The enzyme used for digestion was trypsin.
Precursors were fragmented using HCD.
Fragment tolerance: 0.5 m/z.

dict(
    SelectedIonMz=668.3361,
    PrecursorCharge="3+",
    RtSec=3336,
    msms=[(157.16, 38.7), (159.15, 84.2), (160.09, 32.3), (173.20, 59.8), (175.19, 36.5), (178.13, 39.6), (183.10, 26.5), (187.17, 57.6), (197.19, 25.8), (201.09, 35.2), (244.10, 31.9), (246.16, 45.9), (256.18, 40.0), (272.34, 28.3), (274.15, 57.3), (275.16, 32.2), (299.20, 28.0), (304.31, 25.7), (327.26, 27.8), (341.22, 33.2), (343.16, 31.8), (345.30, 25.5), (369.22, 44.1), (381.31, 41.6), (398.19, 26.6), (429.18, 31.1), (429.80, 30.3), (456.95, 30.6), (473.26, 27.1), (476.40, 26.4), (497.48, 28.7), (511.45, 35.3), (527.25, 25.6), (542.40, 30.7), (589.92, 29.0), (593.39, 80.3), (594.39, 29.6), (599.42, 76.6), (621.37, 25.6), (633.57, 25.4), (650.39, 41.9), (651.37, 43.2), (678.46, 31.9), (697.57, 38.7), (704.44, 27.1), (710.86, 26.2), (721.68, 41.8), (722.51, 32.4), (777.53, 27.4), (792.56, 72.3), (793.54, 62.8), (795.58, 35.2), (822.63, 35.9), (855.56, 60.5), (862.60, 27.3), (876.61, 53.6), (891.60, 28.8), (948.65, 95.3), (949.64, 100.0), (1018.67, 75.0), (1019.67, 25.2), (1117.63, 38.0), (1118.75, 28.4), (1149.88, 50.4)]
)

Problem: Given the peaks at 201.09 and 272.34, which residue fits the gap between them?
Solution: The spacing comes out at 71.25. That corresponds to alanine (A), residue mass 71.04.

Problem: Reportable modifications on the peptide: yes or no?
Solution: No reportable modification.

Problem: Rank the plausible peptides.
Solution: LSAAQASQEVYGTSVAGHAR (prob. 99%)

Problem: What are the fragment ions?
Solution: 157.16 -> y1-H2O; 173.20 -> a2; 175.19 -> y1; 201.09 -> b2; 246.16 -> y2; 272.34 -> b3; 343.16 -> b4; 511.45 -> y5; 542.40 -> b6; 697.57 -> y7 or b14^2; 855.56 -> y9; 1018.67 -> y10; 1019.67 -> y10 isotope; 1117.63 -> y11; 1118.75 -> y11 isotope

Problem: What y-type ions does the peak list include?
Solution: y1, y2, y5, y9, y10 and y11.